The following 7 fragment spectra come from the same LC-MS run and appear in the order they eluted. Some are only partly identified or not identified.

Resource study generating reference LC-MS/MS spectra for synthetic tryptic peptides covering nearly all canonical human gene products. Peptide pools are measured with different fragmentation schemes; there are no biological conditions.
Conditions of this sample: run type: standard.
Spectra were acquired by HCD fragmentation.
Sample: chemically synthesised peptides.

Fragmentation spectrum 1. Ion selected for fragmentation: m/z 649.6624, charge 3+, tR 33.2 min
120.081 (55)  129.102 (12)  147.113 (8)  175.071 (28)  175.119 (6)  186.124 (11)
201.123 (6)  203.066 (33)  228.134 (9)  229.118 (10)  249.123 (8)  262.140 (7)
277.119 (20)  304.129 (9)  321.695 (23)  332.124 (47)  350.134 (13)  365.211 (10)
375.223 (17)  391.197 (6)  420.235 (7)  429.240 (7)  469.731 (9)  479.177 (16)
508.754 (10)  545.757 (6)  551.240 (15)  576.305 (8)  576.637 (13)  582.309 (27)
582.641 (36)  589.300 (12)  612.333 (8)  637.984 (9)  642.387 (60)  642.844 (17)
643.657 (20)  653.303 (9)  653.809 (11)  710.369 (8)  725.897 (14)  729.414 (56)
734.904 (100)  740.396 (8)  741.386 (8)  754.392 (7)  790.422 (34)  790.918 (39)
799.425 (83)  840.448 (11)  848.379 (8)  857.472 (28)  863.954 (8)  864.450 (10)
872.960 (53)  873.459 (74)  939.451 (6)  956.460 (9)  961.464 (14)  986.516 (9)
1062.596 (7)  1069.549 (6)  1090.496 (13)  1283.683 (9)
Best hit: DSFEGKPSLEQSPAVLDK
Estimated probability: 99%
Mods: none; Theoretical neutral mass: 1945.9633 Da; Cleavages seen: 12 of 17
Identified fragments:
mz,ion
734.904,y_14++
799.425,y_15++
873.459,y_16++ M+1
642.387,y_6
729.414,y_7
120.081,F immonium
872.960,y_16++
332.124,b_3-H2O
790.918,y_15-NH3++
582.641,y_16+++ M+1
790.422,y_15-H2O++
203.066,b_2
175.071,a_2
857.472,y_8
582.309,y_16+++
321.695,y_6++
277.119,int(FE)
643.657,parent-H2O+++
375.223,y_3
479.177,b_4
725.897,y_14-H2O++
961.464,b_9
350.134,b_3
1090.496,b_10
129.102,y_1-H2O
653.809,b_12++ M+1
186.124,int(GK)
840.448,y_8-NH3
365.211,y_7++
864.450,y_16-NH3++
229.118,int(LD)
1283.683,y_12
653.303,b_12++
986.516,y_9
147.113,y_1
863.954,y_16-H2O++
249.123,int(FE-CO)
848.379,b_8
429.240,y_8++
262.140,y_2
420.235,y_8-H2O++
545.757,b_10++
201.123,int(SL)

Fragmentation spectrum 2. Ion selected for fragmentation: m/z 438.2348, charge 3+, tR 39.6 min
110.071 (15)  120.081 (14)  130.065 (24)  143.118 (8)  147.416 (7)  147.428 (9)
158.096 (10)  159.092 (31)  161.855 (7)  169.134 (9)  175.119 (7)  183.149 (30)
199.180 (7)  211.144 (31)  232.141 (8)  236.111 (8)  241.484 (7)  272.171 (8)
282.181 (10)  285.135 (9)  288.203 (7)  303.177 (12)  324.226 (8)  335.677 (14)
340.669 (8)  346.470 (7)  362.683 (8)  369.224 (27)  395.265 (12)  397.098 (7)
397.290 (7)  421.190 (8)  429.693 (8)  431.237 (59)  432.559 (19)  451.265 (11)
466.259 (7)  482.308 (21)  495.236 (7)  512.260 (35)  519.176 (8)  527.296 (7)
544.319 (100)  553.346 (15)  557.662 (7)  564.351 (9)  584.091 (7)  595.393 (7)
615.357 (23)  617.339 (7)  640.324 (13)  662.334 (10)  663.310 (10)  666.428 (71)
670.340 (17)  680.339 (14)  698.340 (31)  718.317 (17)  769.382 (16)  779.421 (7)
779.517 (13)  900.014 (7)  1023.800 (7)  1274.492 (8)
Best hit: HFLNWALQQR
Estimated probability: 99%
Mods: none; Theoretical neutral mass: 1311.6836 Da; Cleavages seen: 7 of 9
Identified fragments:
mz,ion
544.319,y_4
431.237,y_3
512.260,b_4
698.340,b_5
159.092,W immonium
615.357,y_5
432.559,parent-NH3+++
769.382,b_6
110.071,H immonium
120.081,F immonium
303.177,y_2
285.135,b_2
340.669,b_5-H2O++
175.119,y_1
495.236,b_4-NH3
527.296,y_4-NH3

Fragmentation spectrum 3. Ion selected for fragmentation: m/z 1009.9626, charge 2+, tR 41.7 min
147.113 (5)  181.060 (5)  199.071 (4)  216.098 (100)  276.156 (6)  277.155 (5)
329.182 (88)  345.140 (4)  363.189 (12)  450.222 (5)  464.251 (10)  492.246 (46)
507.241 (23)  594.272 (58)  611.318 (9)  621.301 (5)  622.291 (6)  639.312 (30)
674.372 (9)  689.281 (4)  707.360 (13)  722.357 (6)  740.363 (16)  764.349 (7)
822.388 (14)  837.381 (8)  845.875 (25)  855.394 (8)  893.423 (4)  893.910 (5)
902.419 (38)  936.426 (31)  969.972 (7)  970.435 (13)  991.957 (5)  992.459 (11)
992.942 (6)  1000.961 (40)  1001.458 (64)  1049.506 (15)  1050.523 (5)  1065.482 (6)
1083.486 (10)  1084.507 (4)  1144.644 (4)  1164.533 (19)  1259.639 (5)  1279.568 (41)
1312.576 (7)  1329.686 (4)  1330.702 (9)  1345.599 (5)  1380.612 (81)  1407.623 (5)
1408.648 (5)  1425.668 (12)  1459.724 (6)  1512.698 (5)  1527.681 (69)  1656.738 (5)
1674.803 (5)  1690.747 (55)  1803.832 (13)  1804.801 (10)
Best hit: SQIYFTDDLNDISGSSEK
Estimated probability: 99%
Mods: none; Theoretical neutral mass: 2017.9116 Da; Cleavages seen: 16 of 17
Identified fragments:
mz,ion
216.098,b_2
329.182,b_3
1380.612,y_13
1527.681,y_14
1001.458,parent-NH3++
594.272,y_6
1690.747,y_15
492.246,b_4
1279.568,y_12
1000.961,parent-H2O++
902.419,y_16++
936.426,y_9
639.312,b_5
845.875,y_15++
507.241,y_5
1164.533,y_11
740.363,b_6
1049.506,y_10
822.388,y_8
1803.832,y_16
707.360,y_7
363.189,y_3
1425.668,b_12
464.251,a_4
1083.486,b_9
611.318,a_5
837.381,b_7-H2O
855.394,b_7
1312.576,b_11
764.349,y_14++
722.357,b_6-H2O
622.291,b_5-NH3
276.156,y_2
1065.482,b_9-H2O
450.222,y_4
277.155,int(IY)
621.301,b_5-H2O
893.910,y_16-NH3++
147.113,y_1
1656.738,b_15
1512.698,b_13
893.423,y_16-H2O++
199.071,b_2-NH3

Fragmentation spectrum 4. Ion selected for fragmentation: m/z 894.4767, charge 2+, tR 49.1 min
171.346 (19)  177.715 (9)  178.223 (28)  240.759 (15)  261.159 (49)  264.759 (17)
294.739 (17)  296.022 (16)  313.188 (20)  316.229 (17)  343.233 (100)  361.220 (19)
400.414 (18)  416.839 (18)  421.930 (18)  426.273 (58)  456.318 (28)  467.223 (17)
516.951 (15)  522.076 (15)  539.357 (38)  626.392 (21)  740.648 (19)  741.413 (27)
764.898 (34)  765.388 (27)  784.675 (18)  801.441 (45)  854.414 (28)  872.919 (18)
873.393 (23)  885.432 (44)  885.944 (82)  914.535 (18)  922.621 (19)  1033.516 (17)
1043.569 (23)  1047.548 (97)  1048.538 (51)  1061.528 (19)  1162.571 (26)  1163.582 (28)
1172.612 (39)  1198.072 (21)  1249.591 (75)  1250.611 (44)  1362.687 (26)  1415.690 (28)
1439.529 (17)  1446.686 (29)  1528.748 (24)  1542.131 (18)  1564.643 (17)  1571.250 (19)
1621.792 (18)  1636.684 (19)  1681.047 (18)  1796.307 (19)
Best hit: AAAVLLSDPQFQWSVR
Estimated probability: 90%
Mods: none; Theoretical neutral mass: 1786.9366 Da; Cleavages seen: 6 of 15
Identified fragments:
mz,ion
1047.548,y_8
1249.591,y_10
426.273,b_5
539.357,b_6
1163.582,y_9 M+1
741.413,b_8
1362.687,y_11
1162.571,y_9
626.392,b_7
313.188,b_4
361.220,y_3

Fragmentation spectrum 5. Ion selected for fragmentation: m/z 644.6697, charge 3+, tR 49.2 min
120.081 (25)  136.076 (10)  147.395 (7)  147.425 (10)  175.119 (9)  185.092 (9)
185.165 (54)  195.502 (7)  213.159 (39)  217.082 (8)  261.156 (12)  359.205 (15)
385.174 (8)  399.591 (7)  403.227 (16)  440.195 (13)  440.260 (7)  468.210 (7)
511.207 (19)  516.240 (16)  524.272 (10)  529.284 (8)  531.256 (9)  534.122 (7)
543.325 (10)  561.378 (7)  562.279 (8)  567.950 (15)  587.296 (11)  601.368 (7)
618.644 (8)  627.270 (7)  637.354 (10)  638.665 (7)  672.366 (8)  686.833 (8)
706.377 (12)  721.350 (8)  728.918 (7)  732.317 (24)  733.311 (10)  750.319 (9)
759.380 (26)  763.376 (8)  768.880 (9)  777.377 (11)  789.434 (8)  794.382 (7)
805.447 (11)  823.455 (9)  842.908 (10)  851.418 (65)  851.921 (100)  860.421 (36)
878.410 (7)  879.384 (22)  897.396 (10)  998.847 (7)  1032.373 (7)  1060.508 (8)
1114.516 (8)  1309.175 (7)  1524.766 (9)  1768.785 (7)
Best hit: VLPSPLELSVFSEGTDNK
Estimated probability: 60%
Identified fragments:
mz,ion
851.921,y_16-NH3++
851.418,y_16-H2O++
185.165,a_2
213.159,b_2
860.421,y_16++
759.380,y_14-H2O++
120.081,F immonium
732.317,y_7-H2O
879.384,y_8-H2O
516.240,y_5-H2O
440.195,y_8-H2O++
261.156,y_2
637.354,int(PSPLEL)
897.396,y_8
524.272,int(PSPLE)
733.311,y_7-NH3
750.319,y_7
185.092,int(PS)
217.082,int(SE)
638.665,parent-H2O+++

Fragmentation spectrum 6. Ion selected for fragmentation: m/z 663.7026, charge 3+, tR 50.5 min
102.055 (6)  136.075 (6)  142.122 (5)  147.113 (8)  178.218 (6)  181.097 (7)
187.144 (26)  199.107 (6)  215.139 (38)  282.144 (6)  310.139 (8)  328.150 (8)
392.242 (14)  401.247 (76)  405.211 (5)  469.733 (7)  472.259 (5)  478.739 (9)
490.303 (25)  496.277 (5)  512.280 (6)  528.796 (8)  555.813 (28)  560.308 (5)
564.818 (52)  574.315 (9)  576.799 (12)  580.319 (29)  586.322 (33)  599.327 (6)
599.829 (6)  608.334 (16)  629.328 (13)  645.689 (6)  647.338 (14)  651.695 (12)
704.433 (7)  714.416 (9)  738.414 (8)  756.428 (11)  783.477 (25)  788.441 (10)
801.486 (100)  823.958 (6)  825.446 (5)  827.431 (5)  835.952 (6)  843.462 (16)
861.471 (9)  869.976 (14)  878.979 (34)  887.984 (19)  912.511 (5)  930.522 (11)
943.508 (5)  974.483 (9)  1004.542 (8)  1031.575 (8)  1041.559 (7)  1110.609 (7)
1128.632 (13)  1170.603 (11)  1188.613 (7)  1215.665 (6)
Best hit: ITPTTFLSPTEPTLPFVK
Estimated probability: 99%
Mods: none; Theoretical neutral mass: 1988.0870 Da; Cleavages seen: 10 of 17
Identified fragments:
mz,ion
801.486,y_7
401.247,y_7++
564.818,y_10++
215.139,b_2
878.979,y_16-H2O++
555.813,y_10-H2O++
187.144,a_2
490.303,y_4
783.477,y_7-H2O
887.984,y_16++
843.462,b_8-H2O
608.334,y_11++
647.338,int(PTTFLS)
392.242,y_7-H2O++
1128.632,y_10
930.522,y_8
1170.603,b_11-H2O
756.428,b_7-H2O
861.471,b_8
147.113,y_1
328.150,int(PTE)
738.414,y_13++
310.139,int(PTE-H2O)
1031.575,y_9
1041.559,b_10-H2O
1110.609,y_10-H2O
704.433,y_6
181.097,int(TP-H2O)
1188.613,b_11
599.829,y_11-H2O++ M+1
199.107,int(TP)
102.055,E immonium
1215.665,y_11
599.327,y_11-H2O++
912.511,y_8-H2O
560.308,int(PTTFL)
496.277,b_5-H2O

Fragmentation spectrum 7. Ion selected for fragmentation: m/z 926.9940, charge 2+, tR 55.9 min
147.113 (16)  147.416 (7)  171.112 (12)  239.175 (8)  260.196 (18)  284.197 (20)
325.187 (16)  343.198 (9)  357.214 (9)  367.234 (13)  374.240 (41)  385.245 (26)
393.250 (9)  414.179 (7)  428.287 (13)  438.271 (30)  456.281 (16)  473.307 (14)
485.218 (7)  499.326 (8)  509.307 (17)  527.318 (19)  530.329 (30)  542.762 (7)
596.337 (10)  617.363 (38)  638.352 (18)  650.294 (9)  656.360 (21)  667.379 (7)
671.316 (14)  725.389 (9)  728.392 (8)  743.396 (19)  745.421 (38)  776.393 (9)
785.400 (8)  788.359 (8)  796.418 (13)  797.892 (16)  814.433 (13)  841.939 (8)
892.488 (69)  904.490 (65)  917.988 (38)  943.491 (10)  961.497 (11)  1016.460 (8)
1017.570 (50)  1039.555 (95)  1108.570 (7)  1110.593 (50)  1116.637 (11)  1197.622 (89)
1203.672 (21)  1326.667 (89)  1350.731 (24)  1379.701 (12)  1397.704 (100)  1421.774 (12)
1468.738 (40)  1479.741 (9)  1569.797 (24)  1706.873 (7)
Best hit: GLLTAAESAFFQSGVNIK
Estimated probability: 99%
Mods: none; Theoretical neutral mass: 1851.9731 Da; Cleavages seen: 16 of 17
Identified fragments:
mz,ion
1397.704,y_13
1039.555,y_9
1197.622,y_11
1326.667,y_12
892.488,y_8
1110.593,y_10
374.240,y_3
1468.738,y_14
917.988,parent-H2O++
617.363,y_6
745.421,y_7
530.329,y_5
438.271,b_5-H2O
385.245,b_4
1569.797,y_15
656.360,b_7
284.197,b_3
743.396,b_8
527.318,b_6
260.196,y_2
638.352,b_7-H2O
509.307,b_6-H2O
147.113,y_1
456.281,b_5
473.307,y_4
367.234,b_4-H2O
814.433,b_9
796.418,b_9-H2O
428.287,a_5
1379.701,y_13-H2O
171.112,b_2
961.497,b_10
943.491,b_10-H2O
357.214,y_3-NH3
725.389,b_8-H2O
776.393,y_15-H2O++
1479.741,b_15
841.939,y_16++
499.326,a_6
785.400,y_15++
728.392,y_7-NH3
1108.570,b_11
1706.873,b_17